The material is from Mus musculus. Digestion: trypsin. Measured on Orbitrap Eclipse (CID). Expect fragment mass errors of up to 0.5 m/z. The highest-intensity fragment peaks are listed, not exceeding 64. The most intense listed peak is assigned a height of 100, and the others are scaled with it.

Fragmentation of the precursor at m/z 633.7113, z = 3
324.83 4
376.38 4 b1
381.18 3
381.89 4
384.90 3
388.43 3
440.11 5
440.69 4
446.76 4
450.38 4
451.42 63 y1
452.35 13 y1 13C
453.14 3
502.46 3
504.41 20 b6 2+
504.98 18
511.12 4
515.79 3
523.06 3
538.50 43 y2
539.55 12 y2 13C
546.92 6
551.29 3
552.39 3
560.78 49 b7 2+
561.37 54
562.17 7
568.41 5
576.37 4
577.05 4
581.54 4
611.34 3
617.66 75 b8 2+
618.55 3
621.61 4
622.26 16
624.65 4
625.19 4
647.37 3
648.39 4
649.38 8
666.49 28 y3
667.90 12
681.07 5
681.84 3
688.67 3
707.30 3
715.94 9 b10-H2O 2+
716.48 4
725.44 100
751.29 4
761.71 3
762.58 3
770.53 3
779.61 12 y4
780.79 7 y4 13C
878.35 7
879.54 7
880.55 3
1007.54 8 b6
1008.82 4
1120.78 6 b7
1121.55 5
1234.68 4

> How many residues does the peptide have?
The peptide is 11 residues long.

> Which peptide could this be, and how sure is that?
[TMTpro]-AFDLQQILQSK[TMTpro]
Probability correct: 0.99
Not ruled out: none